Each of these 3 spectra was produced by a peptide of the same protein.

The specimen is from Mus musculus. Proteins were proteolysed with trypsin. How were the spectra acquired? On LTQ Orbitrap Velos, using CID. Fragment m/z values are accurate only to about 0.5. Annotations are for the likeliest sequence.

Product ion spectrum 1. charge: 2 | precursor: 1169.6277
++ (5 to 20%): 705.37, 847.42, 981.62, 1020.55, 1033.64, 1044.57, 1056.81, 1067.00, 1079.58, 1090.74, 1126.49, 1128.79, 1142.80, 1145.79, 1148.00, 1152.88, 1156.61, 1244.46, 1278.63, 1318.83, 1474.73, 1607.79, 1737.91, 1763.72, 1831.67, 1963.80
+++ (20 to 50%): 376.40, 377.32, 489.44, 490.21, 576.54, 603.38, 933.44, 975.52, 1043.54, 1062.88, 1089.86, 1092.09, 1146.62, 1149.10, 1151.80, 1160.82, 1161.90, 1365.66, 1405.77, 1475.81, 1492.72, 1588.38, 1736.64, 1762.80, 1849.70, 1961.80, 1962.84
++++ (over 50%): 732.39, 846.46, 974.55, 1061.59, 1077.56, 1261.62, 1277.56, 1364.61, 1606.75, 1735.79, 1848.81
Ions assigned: 376.40 (y(1)+ +K(+229.16)), 489.44 (y(2)+ +L), 576.54 (y(3)+ +S), 705.37 (y(4)+ +E), 933.44 (y(5)+ +C(+125.05)), 1020.55 (y(6)+ +S), 1077.56 (y(7)+ +G), 1277.56 (y(9)+ +LS), 1364.61 (y(10)+ +S), 1492.72 (y(11)+ +Q), 1606.75 (y(12)+ +N), 1735.79 (y(13)+ +E), 1848.81 (y(14)+ +L), 981.62 (y(15)++ +L), 377.32 (b(1)+ +(+229.16)-F), 490.21 (b(2)+ +L), 603.38 (b(3)+ +L), 732.39 (b(4)+ +E), 846.46 (b(5)+ +N), 974.55 (b(6)+ +Q), 1061.59 (b(7)+ +S), 1261.62 (b(9)+ +LS), 1405.77 (b(11)+ +GS), 1762.80 (b(13)+ +C(+125.05)E), 1962.84 (b(15)+ +SL), 1474.73 (y(11)-H2O+), 1043.54 (b(7)-H2O+), 1156.61 (b(8)-H2O+), 1033.64 (a(7)+), 1160.82 (prec-H2O++), 847.42 (b(5)+ M+1), 975.52 (b(6)+ M+1), 1278.63 (y(9)+ M+1), 1365.66 (y(10)+ M+1), 1607.79 (y(12)+ M+1), 1736.64 (y(13)+ M+1), 1763.72 (b(13)+ M+1), 1849.70 (y(14)+ M+1), 1963.80 (b(15)+ M+1)
Peptide: (+229.16)-FLLENQSLSGSC(+125.05)ESLK(+229.16)
Estimated probability: 0.99
Lower-ranked matches: n/a

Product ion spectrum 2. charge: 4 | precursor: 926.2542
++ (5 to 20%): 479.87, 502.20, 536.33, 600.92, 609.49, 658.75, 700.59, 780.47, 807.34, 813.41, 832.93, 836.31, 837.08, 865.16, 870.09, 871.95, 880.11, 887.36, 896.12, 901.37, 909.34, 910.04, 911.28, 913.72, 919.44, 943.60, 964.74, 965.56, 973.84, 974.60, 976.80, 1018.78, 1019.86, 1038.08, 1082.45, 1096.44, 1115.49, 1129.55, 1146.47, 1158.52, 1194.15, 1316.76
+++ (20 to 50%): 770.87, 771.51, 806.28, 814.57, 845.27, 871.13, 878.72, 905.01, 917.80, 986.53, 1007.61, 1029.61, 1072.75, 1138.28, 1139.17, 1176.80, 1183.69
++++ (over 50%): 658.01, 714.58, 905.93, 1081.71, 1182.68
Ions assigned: 1146.47 (y(7)+), 609.49 (y(8)++ +A), 1316.76 (y(9)+ +V), 845.27 (y(12)++ +EEN), 973.84 (y(14)++ +EE), 1038.08 (y(15)++ +Q), 1081.71 (y(16)++ +S), 1138.28 (y(17)++ +L), 1115.49 (y(24)+++), 479.87 (b(4)++), 536.33 (b(5)++ +L), 658.01 (b(7)++ +EN), 714.58 (b(8)++ +L), 770.87 (b(9)++ +L), 814.57 (b(10)++ +S), 878.72 (b(11)++ +Q), 1007.61 (b(13)++ +EE), 1176.80 (b(24)+++), 1182.68 (b(6)-H2O+), 1183.69 (b(6)-H2O+ M+1)
Peptide: (+229.16)-EIK(+229.16)ELENLLSQEEEENVALEEENK(+229.16)R
Estimated probability: 0.99
Lower-ranked matches: n/a

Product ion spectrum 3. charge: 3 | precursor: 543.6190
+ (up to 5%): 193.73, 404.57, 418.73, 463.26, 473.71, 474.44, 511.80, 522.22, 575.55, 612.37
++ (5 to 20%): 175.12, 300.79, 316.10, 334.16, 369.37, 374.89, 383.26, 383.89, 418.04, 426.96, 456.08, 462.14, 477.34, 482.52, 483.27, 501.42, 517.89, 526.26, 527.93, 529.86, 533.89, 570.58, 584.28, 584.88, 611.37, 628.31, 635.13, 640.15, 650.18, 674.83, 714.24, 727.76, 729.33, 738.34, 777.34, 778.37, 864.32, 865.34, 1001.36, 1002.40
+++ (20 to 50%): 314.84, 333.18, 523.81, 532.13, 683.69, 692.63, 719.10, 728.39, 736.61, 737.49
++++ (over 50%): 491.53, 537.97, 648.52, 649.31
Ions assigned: 175.12 (y(1)+ +R), 333.18 (y(3)+ +SA), 462.14 (y(4)+ +E), 777.34 (y(6)+ +EW), 864.32 (y(7)+ +S), 1001.36 (y(8)+ +H), 501.42 (y(8)++), 193.73 (b(1)++ +(+229.16)-R), 628.31 (b(3)+ +LE), 314.84 (b(3)++), 383.26 (b(4)++ +H), 426.96 (b(5)++ +S), 491.53 (b(6)++ +E), 584.28 (b(7)++ +W), 649.31 (b(8)++ +E), 692.63 (b(9)++ +S), 727.76 (b(10)++ +A), 611.37 (b(3)-NH3+), 537.97 (prec-H2O+++), 463.26 (y(4)+ M+1)
Peptide: (+229.16)-RLEHSEWESAR
Estimated probability: 0.99
Lower-ranked matches: n/a

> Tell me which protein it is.
Golgb1 protein (Golgb1, B2RWW2).